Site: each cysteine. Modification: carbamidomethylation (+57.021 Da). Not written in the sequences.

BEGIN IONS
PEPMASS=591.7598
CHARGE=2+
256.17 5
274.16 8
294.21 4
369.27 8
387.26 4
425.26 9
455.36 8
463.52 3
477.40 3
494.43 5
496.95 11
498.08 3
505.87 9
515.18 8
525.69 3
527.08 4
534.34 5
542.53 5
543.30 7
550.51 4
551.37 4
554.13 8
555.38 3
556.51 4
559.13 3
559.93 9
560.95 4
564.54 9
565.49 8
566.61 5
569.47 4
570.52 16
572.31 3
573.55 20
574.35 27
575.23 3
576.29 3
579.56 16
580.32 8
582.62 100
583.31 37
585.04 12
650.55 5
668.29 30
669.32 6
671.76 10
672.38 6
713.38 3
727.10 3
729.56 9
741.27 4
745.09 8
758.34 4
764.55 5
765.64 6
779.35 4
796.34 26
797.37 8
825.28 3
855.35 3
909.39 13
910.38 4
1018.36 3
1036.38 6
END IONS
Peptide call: DGTLQNEMM[Oxidation]K (leaning) / DGTLQNEM[Oxidation]MK (doubtful)
The site of the modification is ambiguous.
Protein match: Alpha-actinin, sarcomeric (CGI_10003110, K1RH58); Organism: Magallana gigas; Neutral mass: 1181.505 Da
Matched peaks (top candidate):
256.17: b3-H2O
274.16: b3
294.21: y2
369.27: b4-H2O
387.26: b4
425.26: y3
496.95: y8-H2O^2
505.87: y8^2
515.18: b5
582.62: parent-H2O^2
668.29: y5
669.32: y5+i
741.27: b7-NH3
758.34: b7
779.35: y6-NH3
796.34: y6
797.37: y6+i
909.39: y7
910.38: y7+i
1018.36: b9-H2O
1036.38: b9

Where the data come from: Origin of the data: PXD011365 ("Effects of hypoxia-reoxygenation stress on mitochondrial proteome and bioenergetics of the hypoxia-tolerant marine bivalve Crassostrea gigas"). The sample originates from Magallana gigas. Sample details: material: gill mitochondria; extract: phosphoprotein-enriched mitochondrial proteins. Proteins were cut into peptides with trypsin. The fragment scans are low resolution (about ±0.5 m/z).